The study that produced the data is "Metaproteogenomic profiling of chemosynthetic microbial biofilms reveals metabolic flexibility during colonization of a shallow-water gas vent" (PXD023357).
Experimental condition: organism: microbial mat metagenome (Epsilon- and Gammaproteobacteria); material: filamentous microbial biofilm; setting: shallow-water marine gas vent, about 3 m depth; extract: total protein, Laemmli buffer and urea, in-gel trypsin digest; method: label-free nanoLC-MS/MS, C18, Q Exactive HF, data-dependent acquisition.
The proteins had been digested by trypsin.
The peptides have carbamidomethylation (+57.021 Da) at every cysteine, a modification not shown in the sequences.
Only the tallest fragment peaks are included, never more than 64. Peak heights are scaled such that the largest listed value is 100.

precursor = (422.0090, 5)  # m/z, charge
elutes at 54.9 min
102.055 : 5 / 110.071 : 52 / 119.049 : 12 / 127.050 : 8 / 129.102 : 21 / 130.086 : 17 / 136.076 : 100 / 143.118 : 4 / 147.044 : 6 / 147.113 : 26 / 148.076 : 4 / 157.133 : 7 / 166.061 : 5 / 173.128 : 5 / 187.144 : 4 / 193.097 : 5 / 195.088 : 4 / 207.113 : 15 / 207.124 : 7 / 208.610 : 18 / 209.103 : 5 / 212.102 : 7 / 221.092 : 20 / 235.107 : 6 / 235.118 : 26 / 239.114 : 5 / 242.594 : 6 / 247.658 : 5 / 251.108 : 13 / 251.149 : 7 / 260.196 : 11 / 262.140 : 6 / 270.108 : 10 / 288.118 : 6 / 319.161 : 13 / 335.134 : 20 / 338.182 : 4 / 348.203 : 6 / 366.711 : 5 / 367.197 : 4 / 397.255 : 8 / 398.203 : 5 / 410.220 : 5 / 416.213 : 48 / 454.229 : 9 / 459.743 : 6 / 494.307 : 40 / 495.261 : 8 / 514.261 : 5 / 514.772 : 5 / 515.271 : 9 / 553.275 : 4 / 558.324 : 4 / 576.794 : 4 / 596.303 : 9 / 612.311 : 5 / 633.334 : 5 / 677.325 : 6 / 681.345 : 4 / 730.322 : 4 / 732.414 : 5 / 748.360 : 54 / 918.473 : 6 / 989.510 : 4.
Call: YGNPNSLHAYAGETHPHIK
How sure: very strong
Molecular formula: C94H136N28O28
Calculated mass: 2105.0079 Da
Error: +0.3 ppm
Explained intensity: 63%
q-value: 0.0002
Assignments: y1+ = 147.113, y2+ = 260.196, y3+ = 397.255, y4+ = 494.307, y4++ = 247.658, y6+ = 732.414, y6++ = 366.711, y8+ = 918.473, y8++ = 459.743, y9+ = 989.510, y9++ = 495.261, y10++ = 576.794, y11++ = 612.311, y12+++ = 454.229, b2+ = 221.092, b3+ = 335.134, y1-H2O+ = 129.102, y1-NH3+ = 130.086, a2+ = 193.097, internal AY-CO = 207.113, internal HP-CO = 207.124, internal HA = 209.103, internal NP = 212.102, internal AY = 235.107, internal HP = 235.118, internal TH = 239.114, internal LH = 251.149, internal GET-H2O = 270.108, internal GET = 288.118, internal SLH = 338.182, internal PHI = 348.203, immonium E = 102.055, immonium H = 110.071, immonium Y = 136.076